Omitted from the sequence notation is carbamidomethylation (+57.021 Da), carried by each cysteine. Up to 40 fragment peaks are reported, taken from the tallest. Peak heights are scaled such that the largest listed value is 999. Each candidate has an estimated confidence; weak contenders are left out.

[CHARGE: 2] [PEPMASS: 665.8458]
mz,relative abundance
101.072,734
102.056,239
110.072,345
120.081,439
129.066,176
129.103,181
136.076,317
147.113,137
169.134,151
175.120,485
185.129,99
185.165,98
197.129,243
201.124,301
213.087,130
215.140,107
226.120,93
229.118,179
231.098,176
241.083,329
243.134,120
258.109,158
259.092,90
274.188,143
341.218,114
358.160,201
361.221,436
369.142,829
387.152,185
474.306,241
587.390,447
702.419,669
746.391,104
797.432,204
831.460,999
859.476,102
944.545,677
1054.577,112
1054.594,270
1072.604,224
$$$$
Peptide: EEQLEDLLSVR (confidence 0.99)
Modified residues: none; Elemental formula: C56H95N15O22; Calculated monoisotopic mass: 1329.6776 Da; Precursor mass error: -0.4 ppm; Matched intensity: 73%; Source protein: Trk system potassium uptake protein TrkA (trkA2, A0ABY3YX88); Position in protein: 209-219
Ions assigned: {"175.120": "y1", "274.188": "y2", "361.221": "y3", "474.306": "y4", "587.390": "y5", "702.419": "y6", "831.460": "y7", "944.545": "y8", "1072.604": "y9", "259.092": "b2", "387.152": "b3", "1054.594": "y9-H2O", "241.083": "b2-H2O", "369.142": "b3-H2O", "102.056": "a1", "231.098": "a2", "201.124": "internal LS", "215.140": "internal LE-CO", "229.118": "internal DL", "243.134": "internal LE", "258.109": "internal EQ", "358.160": "internal LED", "101.072": "immonium Q"}

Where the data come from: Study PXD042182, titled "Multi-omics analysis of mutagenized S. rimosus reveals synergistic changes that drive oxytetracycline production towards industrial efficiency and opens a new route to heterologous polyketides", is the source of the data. Organism of origin: Streptomyces rimosus subsp. rimosus. Experimental condition: material: cells. enzyme=trypsin. The peptides were measured on Q Exactive HF. These are deconvoluted peaks, so an ion of higher charge, the precursor included, can appear at its 1+ m/z.